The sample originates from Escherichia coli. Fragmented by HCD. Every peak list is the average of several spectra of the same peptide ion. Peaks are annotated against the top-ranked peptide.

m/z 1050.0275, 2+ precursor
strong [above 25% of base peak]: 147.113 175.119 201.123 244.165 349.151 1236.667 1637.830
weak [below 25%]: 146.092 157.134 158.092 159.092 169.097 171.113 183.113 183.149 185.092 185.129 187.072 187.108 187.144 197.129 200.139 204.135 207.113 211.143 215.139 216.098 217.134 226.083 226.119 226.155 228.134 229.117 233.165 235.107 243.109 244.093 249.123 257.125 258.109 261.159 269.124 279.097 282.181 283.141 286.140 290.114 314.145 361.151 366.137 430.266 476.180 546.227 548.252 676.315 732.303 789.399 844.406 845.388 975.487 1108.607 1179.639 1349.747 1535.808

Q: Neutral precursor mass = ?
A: In daltons, 2098.040, from (m/z − 1.00728) × 2.

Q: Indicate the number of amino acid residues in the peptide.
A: Length: 21 residues.

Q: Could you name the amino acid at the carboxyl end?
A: Lysine, K.

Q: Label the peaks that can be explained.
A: 147.113 [y1 +K]; 244.165 [y2 +P]; 430.266 [y4 +SV]; 1108.607 [y10]; 1179.639 [y11 +A]; 1236.667 [y12 +G]; 1349.747 [y13 +L]; 1535.808 [y15 +DA]; 257.125 [b3 +AGQ]; 314.145 [b4 +G]; 226.155 [y2-H2O]; 546.227 [b6-H2O]; 243.109 [internal-GQG]

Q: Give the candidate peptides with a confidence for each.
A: AGQGSYDALGAGMYTLLSVPK
Match confidence: firm

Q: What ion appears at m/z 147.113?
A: The signal at m/z 147.113 is annotated y1: the last residue (K), charge 1+.

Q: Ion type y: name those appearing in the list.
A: y1, y2, y4, y10, y11, y12, y13 and y15.